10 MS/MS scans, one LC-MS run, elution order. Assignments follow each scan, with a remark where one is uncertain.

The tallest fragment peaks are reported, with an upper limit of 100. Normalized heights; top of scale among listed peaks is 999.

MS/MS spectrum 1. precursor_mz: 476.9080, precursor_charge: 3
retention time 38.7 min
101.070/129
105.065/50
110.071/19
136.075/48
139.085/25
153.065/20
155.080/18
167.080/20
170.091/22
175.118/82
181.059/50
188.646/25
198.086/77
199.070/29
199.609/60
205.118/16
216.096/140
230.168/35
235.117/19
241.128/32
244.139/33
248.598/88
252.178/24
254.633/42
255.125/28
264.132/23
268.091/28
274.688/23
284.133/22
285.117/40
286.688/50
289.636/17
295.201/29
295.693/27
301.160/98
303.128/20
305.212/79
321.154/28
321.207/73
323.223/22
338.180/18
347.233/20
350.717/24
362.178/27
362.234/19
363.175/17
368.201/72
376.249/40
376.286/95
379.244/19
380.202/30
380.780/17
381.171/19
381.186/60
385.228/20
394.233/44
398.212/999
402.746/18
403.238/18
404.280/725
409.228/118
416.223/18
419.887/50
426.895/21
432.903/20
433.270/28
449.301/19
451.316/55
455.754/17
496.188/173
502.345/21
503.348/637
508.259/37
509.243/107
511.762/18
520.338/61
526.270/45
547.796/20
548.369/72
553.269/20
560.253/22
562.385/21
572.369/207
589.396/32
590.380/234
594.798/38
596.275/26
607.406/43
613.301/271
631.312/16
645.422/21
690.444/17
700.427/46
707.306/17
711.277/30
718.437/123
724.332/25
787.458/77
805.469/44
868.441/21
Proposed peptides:
1. (tmtpro)-VVSQSQPGS(ph)R | 0.99
Monoisotopic mass: 1427.7094 Da
Intensity explained: 67%
Annotated peaks: 398.212 is y4-98; 404.280 is b1; 503.348 is b2; 613.301 is y6-98; 590.380 is b3; 572.369 is b3-18; 496.188 is y4; 216.096 is int(SQ); 101.070 is imm. Q; 718.437 is b4; 301.160 is y3-98; 376.286 is a1; 248.598 is y4^2+; 175.118 is y1; 305.212 is intact tag; 787.458 is b5-18; 198.086 is int(SQ-18); 199.609 is y4-98^2+; 700.427 is b4-18; 526.270 is y5-98; 805.469 is b5; 285.117 is int(SQS-18); 244.139 is y2-98; 711.277 is y6; 562.385 is a3; 303.128 is int(SQS); 155.080 is int(PG); 690.444 is a4

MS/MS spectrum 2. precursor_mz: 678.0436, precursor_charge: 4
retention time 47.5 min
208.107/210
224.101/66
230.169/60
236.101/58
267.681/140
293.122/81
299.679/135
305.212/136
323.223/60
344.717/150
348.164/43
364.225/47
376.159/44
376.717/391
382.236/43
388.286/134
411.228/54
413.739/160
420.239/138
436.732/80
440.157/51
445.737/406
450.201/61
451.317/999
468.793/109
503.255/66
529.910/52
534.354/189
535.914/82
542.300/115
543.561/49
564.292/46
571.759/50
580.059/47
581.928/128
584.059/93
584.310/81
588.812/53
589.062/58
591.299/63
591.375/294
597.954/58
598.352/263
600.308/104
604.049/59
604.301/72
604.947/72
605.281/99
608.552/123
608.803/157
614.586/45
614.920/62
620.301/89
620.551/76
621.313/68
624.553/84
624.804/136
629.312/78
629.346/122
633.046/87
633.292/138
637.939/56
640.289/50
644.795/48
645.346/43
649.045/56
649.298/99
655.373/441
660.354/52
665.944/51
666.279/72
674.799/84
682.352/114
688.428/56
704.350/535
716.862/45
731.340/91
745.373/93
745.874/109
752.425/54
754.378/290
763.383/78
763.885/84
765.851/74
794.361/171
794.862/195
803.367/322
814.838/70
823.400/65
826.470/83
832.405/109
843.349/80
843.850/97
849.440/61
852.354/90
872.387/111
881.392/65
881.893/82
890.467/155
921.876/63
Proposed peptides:
1. (tmtpro)-DGSGT(ph)PSRHS(ph)LSGSS(ph)PGM(ox)K(tmtpro) | 0.65
2. (tmtpro)-DGSGT(ph)PSRHS(ph)LS(ph)GSSPGM(ox)K(tmtpro) | 0.15
3. (tmtpro)-DGSGT(ph)PSRHS(ph)LSGS(ph)SPGM(ox)K(tmtpro) | 0.05
The doubt is over which residue is modified.
Annotated peaks under the best match: 451.317 is y1; 704.350 is b5-98; 655.373 is y3; 376.717 is y4^2+; 803.367 is b13-98^2+; 591.375 is y3-64; 598.352 is y2; 534.354 is y2-64; 344.717 is y4-64^2+; 267.681 is y2-64^2+; 420.239 is b1; 305.212 is intact tag; 299.679 is y2^2+; 843.850 is b13-18^2+ 13C; 731.340 is b11-98^2+; 852.354 is b13^2+; 674.799 is b10-98^2+; 843.349 is b13-18^2+; 814.838 is b12-18^2+; 621.313 is b4; 591.299 is b9-98^2+; 688.428 is y4-64; 752.425 is y4; 411.228 is y5-98^2+; 571.759 is b8^2+; 640.289 is b9^2+; 564.292 is b3

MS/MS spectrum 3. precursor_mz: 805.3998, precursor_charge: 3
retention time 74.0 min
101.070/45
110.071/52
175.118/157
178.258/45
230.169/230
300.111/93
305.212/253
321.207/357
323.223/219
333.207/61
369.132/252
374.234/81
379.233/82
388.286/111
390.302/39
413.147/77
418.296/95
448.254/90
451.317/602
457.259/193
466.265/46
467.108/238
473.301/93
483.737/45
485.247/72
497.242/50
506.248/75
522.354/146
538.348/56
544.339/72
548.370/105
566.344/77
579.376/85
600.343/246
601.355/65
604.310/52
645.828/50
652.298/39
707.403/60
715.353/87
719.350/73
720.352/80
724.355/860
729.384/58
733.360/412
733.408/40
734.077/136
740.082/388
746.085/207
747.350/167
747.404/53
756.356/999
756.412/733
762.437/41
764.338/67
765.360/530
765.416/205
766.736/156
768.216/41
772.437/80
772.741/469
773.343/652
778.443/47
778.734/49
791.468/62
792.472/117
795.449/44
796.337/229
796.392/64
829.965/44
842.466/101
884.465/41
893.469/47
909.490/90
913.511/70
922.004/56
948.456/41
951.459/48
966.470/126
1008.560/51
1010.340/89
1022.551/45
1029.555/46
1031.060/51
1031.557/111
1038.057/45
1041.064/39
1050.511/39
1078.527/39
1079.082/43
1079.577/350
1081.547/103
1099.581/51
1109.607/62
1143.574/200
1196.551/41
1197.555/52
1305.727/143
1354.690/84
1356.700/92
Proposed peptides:
1. (tmtpro)-IGS(ph)GRSS(ph)PVTVNQTDK(tmtpro) | 0.75
2. (tmtpro)-IGS(ph)GRS(ph)SPVTVNQTDK(tmtpro) | 0.10
The doubt is over which residue is modified.
Annotated peaks under the best match: 451.317 is y1; 772.741 is p-98^3+; 305.212 is intact tag; 1305.727 is y9; 418.296 is b1; 909.490 is y5; 379.233 is b5-98^2+; 566.344 is y2; 506.248 is b7-98^2+; 544.339 is b3-98; 601.355 is b4-98; 1109.607 is y7; 604.310 is b9-98^2+; 1008.560 is y6; 101.070 is imm. Q; 795.449 is y4; 390.302 is a1

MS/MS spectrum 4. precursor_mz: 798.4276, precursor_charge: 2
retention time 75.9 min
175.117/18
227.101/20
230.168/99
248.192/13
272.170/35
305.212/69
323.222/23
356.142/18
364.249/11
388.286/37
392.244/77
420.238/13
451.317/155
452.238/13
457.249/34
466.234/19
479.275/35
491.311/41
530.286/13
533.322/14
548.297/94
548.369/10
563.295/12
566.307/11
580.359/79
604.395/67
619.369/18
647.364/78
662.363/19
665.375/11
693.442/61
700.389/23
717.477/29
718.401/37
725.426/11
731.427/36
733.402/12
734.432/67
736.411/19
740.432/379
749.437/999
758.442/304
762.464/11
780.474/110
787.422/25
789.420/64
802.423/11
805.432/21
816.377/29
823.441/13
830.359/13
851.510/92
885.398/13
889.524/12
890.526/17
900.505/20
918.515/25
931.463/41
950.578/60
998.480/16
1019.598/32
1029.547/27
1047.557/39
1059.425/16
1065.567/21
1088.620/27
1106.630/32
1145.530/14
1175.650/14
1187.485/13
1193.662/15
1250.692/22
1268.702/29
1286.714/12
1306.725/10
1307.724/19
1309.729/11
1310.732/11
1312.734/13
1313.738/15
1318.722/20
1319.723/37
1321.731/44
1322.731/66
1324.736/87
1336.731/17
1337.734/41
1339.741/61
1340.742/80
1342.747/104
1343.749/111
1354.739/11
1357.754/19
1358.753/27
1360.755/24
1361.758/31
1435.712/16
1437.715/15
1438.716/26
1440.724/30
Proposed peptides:
1. (tmtpro)-SSS(ph)VASLEK(tmtpro) | 0.95
Monoisotopic mass: 1594.8464 Da
Intensity explained: 45%
Annotated peaks: 749.437 is p-98^2+; 451.317 is y1; 780.474 is y4; 548.297 is b3-98; 851.510 is y5; 580.359 is y2; 647.364 is b4-98; 392.244 is b1; 305.212 is intact tag; 789.420 is p-18^2+; 693.442 is y3; 950.578 is y6; 1047.557 is b8-98; 718.401 is b5-98; 479.275 is b2; 1106.630 is y8-98; 1019.598 is y7-98; 816.377 is b5; 918.515 is b7-98; 805.432 is b6-98; 998.480 is b7-18; 1145.530 is b8; 885.398 is b6-18; 762.464 is y4-18; 364.249 is a1

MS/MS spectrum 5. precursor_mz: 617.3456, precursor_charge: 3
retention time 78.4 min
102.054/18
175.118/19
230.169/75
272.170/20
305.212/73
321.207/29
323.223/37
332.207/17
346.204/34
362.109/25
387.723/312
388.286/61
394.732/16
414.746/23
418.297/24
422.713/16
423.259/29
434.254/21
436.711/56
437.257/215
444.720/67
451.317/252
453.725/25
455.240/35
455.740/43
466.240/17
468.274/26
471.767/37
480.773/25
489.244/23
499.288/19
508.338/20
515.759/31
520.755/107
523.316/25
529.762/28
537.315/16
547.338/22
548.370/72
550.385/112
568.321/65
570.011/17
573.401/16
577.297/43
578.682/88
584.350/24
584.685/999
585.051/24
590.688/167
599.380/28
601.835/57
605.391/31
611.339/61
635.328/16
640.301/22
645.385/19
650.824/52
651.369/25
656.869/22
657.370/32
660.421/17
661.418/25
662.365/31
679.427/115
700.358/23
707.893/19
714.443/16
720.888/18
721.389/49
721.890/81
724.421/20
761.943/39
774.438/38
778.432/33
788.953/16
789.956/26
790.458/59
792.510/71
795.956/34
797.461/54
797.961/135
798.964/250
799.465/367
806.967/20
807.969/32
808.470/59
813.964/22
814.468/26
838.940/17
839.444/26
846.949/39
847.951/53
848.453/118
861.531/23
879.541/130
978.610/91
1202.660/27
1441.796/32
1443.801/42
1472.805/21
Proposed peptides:
1. (tmtpro)-TRET(ph)VSIEVK(tmtpro) | 0.85
2. (tmtpro)-T(ph)RETVSIEVK(tmtpro) | 0.10
The doubt is over which residue is modified.
Monoisotopic mass: 1849.0207 Da
Intensity explained: 49%
Annotated peaks under the best match: 584.685 is p-98^3+; 387.723 is b4-98^2+; 451.317 is y1; 437.257 is b5-98^2+; 879.541 is y5; 679.427 is y3; 550.385 is y2; 520.755 is b6-18^2+; 978.610 is y6; 305.212 is intact tag; 792.510 is y4; 611.339 is p-18^3+; 601.835 is b8-98^2+; 436.711 is b4^2+; 650.824 is b8^2+; 577.297 is b7-18^2+; 774.438 is b4-98; 346.204 is b3^2+; 529.762 is b6^2+; 1202.660 is b8-98; 480.773 is b6-98^2+; 661.418 is y3-18; 651.369 is b9-98^2+; 861.531 is y5-18; 700.358 is b9^2+; 102.054 is imm. E; 537.315 is b7-98^2+

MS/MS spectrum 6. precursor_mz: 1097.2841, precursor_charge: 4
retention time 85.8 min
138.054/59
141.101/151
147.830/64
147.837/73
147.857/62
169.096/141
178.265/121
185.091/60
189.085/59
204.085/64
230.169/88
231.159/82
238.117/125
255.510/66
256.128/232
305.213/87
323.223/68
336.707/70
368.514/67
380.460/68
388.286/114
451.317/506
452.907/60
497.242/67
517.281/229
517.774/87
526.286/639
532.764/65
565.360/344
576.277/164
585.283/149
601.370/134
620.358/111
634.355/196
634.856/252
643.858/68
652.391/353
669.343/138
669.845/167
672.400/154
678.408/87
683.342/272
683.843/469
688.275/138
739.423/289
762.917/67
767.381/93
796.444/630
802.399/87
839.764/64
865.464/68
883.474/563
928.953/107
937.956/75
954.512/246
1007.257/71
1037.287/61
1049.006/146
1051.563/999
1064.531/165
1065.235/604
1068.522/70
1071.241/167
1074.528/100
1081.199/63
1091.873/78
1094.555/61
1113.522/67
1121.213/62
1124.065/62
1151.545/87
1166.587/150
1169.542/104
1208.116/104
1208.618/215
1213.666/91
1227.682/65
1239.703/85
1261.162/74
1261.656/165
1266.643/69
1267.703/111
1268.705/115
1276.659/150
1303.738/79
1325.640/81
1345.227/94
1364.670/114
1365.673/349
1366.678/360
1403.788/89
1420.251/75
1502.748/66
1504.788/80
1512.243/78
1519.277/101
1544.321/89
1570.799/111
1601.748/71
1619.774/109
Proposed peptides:
1. (tmtpro)-RAS(ph)AGPSASPVPSAPSS(ph)PRPAAALPASESTDPASGSSNK(tmtpro) | 0.40
2. (tmtpro)-RASAGPSAS(ph)PVPSAPSS(ph)PRPAAALPASESTDPASGSSNK(tmtpro) | 0.10
3. (tmtpro)-RAS(ph)AGPSASPVPS(ph)APSSPRPAAALPASESTDPASGSSNK(tmtpro) | 0.10
4. (tmtpro)-RAS(ph)AGPSASPVPSAPS(ph)SPRPAAALPASESTDPASGSSNK(tmtpro) | 0.05
The doubt is over which residue is modified.
Annotated peaks under the best match: 1051.563 is y8; 526.286 is y8^2+; 796.444 is y5; 883.474 is y6; 451.317 is y1; 1366.678 is b11 13C; 652.391 is y3; 1365.673 is b11; 565.360 is y2; 739.423 is y4; 683.342 is b11^2+; 634.856 is b11-98^2+ 13C; 954.512 is y7; 256.128 is int(PSA); 517.281 is y8-18^2+; 1208.618 is y22^2+ 13C; 634.355 is b11-98^2+; 576.277 is b9-18^2+; 141.101 is int(AP-28); 1166.587 is y9; 585.283 is b9^2+; 169.096 is int(AP); 601.370 is b3-98; 238.117 is int(PSA-18); 1268.705 is b11-98 13C; 1267.703 is b11-98; 1208.116 is y22^2+; 1151.545 is b9-18; 517.774 is y8-17^2+; 305.213 is intact tag; 231.159 is b1^2+; 1601.748 is b30-18^2+; 336.707 is b4-98^2+; 865.464 is y6-18; 497.242 is b7-18^2+; 532.764 is b8-18^2+; 185.091 is int(PS); 189.085 is int(ST)

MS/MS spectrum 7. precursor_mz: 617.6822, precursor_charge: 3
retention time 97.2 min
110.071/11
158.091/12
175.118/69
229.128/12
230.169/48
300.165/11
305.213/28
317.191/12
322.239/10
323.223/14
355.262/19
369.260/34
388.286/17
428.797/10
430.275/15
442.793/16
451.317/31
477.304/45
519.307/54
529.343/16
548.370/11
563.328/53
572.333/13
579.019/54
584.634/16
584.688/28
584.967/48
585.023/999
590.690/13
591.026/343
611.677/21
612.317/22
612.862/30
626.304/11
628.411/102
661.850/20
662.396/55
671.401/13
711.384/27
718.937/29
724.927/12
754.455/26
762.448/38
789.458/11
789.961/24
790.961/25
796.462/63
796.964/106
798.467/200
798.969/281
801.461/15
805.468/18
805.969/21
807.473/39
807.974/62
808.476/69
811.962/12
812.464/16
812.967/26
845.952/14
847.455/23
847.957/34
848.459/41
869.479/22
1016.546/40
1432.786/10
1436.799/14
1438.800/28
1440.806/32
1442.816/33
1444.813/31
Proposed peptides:
1. (tmtpro)-K(tmtpro)FS(ph)GDVVLAAR | 0.99
Monoisotopic mass: 1850.0312 Da
Intensity explained: 45%
Annotated peaks: 585.023 is p-98^3+; 628.411 is y6; 175.118 is y1; 662.396 is b7-98^2+; 563.328 is b5-98^2+; 477.304 is b3-98^2+; 1016.546 is y10-98; 369.260 is b1^2+; 612.862 is b6-98^2+; 718.937 is b8-98^2+; 305.213 is intact tag; 711.384 is b7^2+; 754.455 is b9-98^2+; 869.479 is y9-98; 612.317 is b5^2+; 611.677 is p-18^3+; 661.850 is b6^2+; 442.793 is b2^2+; 529.343 is y5; 430.275 is y4; 158.091 is y1-17; 317.191 is y3; 229.128 is y2-17; 300.165 is y3-17

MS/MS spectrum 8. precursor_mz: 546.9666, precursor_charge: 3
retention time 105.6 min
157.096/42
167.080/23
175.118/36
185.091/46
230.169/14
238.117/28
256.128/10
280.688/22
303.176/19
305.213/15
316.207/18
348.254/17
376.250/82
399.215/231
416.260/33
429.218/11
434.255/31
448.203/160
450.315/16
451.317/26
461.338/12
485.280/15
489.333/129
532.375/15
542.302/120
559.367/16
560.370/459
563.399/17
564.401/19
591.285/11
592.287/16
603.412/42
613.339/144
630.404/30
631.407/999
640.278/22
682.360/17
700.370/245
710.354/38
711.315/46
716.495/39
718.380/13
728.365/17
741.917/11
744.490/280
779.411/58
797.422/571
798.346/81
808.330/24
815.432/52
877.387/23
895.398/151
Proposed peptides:
1. (tmtpro)-ALAALPSAGS(ph)LQR | 0.98
Monoisotopic mass: 1637.8827 Da
Intensity explained: 90%
Annotated peaks: 631.407 is b4; 797.422 is y8-98; 560.370 is b3; 744.490 is b5; 700.370 is y7-98; 399.215 is y8-98^2+; 448.203 is y8^2+; 895.398 is y8; 613.339 is y6-98; 489.333 is b2; 542.302 is y5-98; 376.250 is b1; 798.346 is y7; 711.315 is y6; 185.091 is int(PS); 157.096 is int(PS-28); 603.412 is a4; 716.495 is a5; 175.118 is y1; 416.260 is y3; 238.117 is int(PSA-18); 167.080 is int(PS-18); 877.387 is y8-18; 640.278 is y5; 303.176 is y2; 348.254 is a1; 305.213 is intact tag; 485.280 is y4-98; 532.375 is a3; 461.338 is a2; 256.128 is int(PSA)

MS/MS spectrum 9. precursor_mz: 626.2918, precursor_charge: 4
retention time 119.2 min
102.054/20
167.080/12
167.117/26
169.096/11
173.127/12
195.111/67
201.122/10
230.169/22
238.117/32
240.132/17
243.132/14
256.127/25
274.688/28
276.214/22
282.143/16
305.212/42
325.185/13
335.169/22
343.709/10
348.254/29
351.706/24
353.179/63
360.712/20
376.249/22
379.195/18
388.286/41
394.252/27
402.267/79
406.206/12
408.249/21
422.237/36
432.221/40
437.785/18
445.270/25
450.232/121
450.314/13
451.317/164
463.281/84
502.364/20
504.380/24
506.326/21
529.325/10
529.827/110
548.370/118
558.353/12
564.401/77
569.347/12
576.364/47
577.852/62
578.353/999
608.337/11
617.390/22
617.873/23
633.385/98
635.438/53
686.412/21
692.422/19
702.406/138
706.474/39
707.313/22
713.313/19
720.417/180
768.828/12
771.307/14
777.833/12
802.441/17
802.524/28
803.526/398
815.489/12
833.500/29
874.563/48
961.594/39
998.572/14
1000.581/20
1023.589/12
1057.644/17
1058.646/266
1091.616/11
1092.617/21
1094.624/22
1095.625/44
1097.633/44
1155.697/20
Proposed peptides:
1. (tmtpro)-ASLGSLEGEAEAEAS(ph)S(ph)PK(tmtpro) isolated at M+1 | 0.90
Monoisotopic mass: 2500.1632 Da
Intensity explained: 24%
Annotated peaks: 720.417 is b5; 451.317 is y1; 702.406 is b5-18; 548.370 is y2; 633.385 is b4; 463.281 is b2; 576.364 is b3; 305.212 is intact tag; 348.254 is a1; 833.500 is b6; 274.688 is y2^2+; 445.270 is b2-18; 617.390 is y3-98; 376.249 is b1; 102.054 is imm. E; 692.422 is a5; 558.353 is b3-18; 815.489 is b6-18

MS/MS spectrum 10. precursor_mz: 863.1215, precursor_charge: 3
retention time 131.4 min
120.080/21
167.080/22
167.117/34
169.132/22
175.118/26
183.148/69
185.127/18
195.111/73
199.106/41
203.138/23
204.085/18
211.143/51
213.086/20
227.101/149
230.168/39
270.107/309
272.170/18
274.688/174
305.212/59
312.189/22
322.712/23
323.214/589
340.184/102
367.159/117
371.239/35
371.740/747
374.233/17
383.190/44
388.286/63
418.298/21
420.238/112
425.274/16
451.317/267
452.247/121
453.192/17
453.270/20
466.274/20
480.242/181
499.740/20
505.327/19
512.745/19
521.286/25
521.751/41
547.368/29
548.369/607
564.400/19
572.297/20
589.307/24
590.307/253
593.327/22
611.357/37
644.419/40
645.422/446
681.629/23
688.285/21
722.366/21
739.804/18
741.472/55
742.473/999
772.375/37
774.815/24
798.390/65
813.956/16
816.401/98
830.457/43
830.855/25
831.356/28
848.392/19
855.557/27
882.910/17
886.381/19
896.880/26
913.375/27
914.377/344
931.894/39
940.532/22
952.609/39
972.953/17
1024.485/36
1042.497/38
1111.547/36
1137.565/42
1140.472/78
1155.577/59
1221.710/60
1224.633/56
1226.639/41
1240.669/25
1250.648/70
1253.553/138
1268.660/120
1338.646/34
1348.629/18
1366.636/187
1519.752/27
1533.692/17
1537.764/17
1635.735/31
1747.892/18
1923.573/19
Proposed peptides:
1. (tmtpro)-DTS(ph)PEPELLPGDPLPPPK(tmtpro) | 0.99
Monoisotopic mass: 2586.3479 Da
Intensity explained: 81%
Annotated peaks: 742.473 is y4; 371.740 is y4^2+; 548.369 is y2; 323.214 is y3^2+; 645.422 is y3; 914.377 is b5; 270.107 is int(PGD); 451.317 is y1; 590.307 is b3-98; 1366.636 is b9; 480.242 is int(PGDPL); 274.688 is y2^2+; 227.101 is int(PE); 1253.553 is b8; 1268.660 is b9-98; 367.159 is int(PGDP); 420.238 is b1; 340.184 is int(PEL); 816.401 is b5-98; 1140.472 is b7; 195.111 is int(PP); 183.148 is int(LP-28); 1221.710 is y9; 1155.577 is b8-98; 305.212 is intact tag; 211.143 is int(LP); 383.190 is int(LPGD); 830.457 is p-98^3+; 199.106 is int(PE-28); 952.609 is y6; 1042.497 is b7-98; 611.357 is y9^2+; 167.117 is int(PP-28); 1338.646 is a9; 1635.735 is b12; 855.557 is y5; 521.286 is b2; 688.285 is b3; 213.086 is int(DP); 453.270 is int(PELL); 886.381 is a5; 1348.629 is b9-18; 1747.892 is b14-98; 1537.764 is b12-98; 453.192 is int(PEPE)

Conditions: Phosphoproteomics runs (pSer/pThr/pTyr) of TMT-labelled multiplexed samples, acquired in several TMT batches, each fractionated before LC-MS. Sample details: fraction: 5. Enzymatic digestion was performed using trypsin. Fragmentation was done with HCD.